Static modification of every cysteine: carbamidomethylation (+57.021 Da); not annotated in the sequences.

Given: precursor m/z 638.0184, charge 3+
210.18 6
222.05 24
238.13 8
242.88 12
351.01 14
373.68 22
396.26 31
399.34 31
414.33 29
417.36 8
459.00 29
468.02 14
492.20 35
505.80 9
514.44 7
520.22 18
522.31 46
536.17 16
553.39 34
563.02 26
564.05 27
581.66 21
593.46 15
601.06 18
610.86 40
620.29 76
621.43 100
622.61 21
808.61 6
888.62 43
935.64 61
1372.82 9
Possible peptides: unidentified

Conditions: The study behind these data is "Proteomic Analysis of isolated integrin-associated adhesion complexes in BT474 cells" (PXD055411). The sample was obtained from Homo sapiens. Sample details: strain: BT474; material: isolated integrin-associated adhesion complexes. Analysis was carried out on LTQ FT. Fragment tolerance: 0.5 m/z.